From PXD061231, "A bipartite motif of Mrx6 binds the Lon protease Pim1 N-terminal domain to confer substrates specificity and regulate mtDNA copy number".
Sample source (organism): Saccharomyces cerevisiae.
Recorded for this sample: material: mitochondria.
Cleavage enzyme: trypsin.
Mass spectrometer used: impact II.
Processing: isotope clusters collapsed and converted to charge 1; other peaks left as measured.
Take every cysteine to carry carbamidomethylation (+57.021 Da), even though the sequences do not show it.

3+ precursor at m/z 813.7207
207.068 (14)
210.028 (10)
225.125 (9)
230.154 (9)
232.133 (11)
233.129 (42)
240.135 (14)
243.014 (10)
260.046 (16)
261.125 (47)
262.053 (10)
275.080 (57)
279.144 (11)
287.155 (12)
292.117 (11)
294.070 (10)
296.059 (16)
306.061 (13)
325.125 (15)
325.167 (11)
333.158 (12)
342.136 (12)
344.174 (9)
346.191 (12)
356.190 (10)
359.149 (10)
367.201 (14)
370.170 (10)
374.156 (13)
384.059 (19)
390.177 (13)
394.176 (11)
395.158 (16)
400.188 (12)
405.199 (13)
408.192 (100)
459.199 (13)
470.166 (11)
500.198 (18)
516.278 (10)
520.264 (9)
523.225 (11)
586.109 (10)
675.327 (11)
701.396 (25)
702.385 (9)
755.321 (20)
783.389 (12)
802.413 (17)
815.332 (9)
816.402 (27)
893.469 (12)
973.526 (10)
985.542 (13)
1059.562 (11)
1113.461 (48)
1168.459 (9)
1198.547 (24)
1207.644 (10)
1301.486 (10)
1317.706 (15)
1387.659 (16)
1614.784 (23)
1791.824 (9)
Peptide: NCPQVDTIEYTSLATIDAYHK - 60%
Precursor neutral mass: 2438.140 Da
Peaks accounted for: b2 = 275.080 | b4 = 500.198 | y9²⁺ = 516.278 | b7 = 815.332